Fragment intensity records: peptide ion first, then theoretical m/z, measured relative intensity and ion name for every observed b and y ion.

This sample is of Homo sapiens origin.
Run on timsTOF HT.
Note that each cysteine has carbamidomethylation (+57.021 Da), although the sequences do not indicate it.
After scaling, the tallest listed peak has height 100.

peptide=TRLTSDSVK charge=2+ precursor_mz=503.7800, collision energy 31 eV
333.2133|100 y3
535.2722|36 y5
559.3198|50 b5
636.3199|36 y6
674.3468|22 b6
749.4039|86 y7
761.3788|82 b7
860.4472|24 b8

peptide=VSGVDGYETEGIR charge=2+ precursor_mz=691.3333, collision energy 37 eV
244.1292|65 b3
288.2030|65 y2
343.1976|39 b4
345.2245|64 y3
458.2245|54 b5
474.2671|41 y4
575.3148|57 y5
678.3093|13 b7
704.3574|29 y6
807.3519|51 b8
867.4207|44 y7
924.4421|100 y8
1037.4421|24 b10
1039.4691|74 y9
1138.5375|37 y10
1195.5590|29 y11
1282.5909|23 y12

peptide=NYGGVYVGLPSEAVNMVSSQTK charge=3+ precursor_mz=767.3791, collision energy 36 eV
550.2831|67 y5
689.3376|100 y13++
894.4349|41 y8
923.4622|88 b9
993.5034|65 y9
1193.5830|74 y11

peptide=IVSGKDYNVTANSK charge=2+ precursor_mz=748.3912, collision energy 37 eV
213.1598|100 b2
348.1877|28 y3
419.2249|22 y4
520.2725|70 y5
600.3351|42 b6
619.3409|26 y6
733.3839|37 y7
877.4414|24 b8
896.4472|17 y8
976.5098|14 b9
1139.5691|18 y10
1196.5906|20 y11
1283.6227|19 y12

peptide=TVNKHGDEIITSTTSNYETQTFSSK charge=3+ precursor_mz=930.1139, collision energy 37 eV
321.1768|81 y3
376.6879|28 b7++
554.2933|66 b10++
697.3515|40 y6
790.8574|44 y14++
798.3992|50 y7
849.9183|100 b16++
931.4500|90 b17++
1090.5051|27 y9
1107.5793|40 b10
1234.5824|56 b22++

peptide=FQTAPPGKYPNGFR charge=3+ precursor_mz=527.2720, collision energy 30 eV
276.1343|33 b2
377.1819|50 b3
377.1876|34 y6++
379.2088|26 y3
441.2350|62 y7++
448.2191|29 b4
469.7458|38 y8++
493.2518|19 y4
518.2722|77 y9++
544.2822|16 b10++
566.7985|100 y10++
590.3045|64 y5
602.3171|33 y11++
652.8409|47 y12++
753.3679|25 y6
881.4628|25 y7
938.4843|29 y8
1035.5370|69 y9
1132.5898|15 y10
1203.6270|13 y11

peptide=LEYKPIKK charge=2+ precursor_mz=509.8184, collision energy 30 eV
275.2078|80 y2
406.1973|88 b3
485.3446|100 y4
534.2922|55 b4
613.4396|39 y5
631.3450|41 b5
744.4291|39 b6
776.5029|64 y6
872.5240|96 b7
905.5455|66 y7

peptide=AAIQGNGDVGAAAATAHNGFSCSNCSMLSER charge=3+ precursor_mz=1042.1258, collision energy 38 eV
256.1656|60 b3
384.2242|32 b4
391.1936|100 y3
441.2456|20 b5
555.2885|31 b6
612.3100|15 b7
635.3181|23 y5
727.3369|33 b8
826.4053|61 b9
954.4639|29 b11
996.4237|31 y8
1014.9197|41 y18++
1050.4382|51 y19++
1085.9568|53 y20++
1149.9861|42 y22++
1199.5203|29 y23++
1257.0337|18 y24++
1285.5444|17 y25++
1342.5659|33 y26++
1367.5919|23 b28++
1371.0767|46 y27++
1435.1060|25 y28++

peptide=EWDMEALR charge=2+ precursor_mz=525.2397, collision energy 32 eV
288.2030|16 y2
359.2401|62 y3
431.1561|8 b3
488.2827|95 y4
619.3232|20 y5
734.3502|100 y6
920.4294|8 y7